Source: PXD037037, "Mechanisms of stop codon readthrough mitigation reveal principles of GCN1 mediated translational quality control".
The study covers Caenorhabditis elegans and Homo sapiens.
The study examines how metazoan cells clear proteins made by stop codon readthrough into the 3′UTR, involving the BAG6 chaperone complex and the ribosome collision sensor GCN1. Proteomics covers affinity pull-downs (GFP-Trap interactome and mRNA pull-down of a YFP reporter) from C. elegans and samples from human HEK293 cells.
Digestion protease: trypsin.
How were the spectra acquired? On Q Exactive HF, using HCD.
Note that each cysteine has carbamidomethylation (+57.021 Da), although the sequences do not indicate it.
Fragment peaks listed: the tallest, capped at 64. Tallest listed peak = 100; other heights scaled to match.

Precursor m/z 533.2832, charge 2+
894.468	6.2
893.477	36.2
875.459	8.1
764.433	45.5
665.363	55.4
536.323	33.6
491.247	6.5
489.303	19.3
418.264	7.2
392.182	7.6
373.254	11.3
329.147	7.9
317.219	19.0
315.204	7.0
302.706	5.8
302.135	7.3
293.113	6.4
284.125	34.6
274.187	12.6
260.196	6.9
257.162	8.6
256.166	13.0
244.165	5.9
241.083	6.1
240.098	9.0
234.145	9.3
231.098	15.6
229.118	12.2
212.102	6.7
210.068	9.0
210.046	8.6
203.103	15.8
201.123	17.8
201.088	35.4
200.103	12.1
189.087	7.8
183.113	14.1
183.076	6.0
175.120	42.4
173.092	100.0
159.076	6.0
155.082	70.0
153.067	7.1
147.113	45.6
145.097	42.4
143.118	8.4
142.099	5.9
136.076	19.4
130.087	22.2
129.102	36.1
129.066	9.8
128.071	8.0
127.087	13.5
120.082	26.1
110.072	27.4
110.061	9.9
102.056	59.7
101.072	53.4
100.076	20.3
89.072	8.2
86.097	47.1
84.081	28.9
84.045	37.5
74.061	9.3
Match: ATEVEYVVR
Posterior probability: 0.99
Molecular formula: C47H76N12O16
Calculated monoisotopic mass: 1064.5502 Da
Matched intensity: 49%
Cleavages seen: 7 of 8
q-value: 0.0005
Protein match: Putative choline-phosphate cytidylyltransferase (pcyt-1, P49583)
Location: 30-38
Protein's organism: Caenorhabditis elegans
Measured neutral mass: 1064.552 Da
Ion assignments: imm. T = 74.061; imm. E-H2O = 84.045; imm. E = 102.056; imm. Y = 136.076; a2+ = 145.097; b2-H2O+ = 155.082; b2+ = 173.092; y1+ = 175.120; y2-NH3+ = 257.162; y2+ = 274.187; b3-H2O+ = 284.125; b3+ = 302.135; y3+ = 373.254; internal VEY = 392.182; internal VEYV = 491.247; y4+ = 536.323; y5+ = 665.363; y6+ = 764.433; y7-H2O+ = 875.459; y7+ = 893.477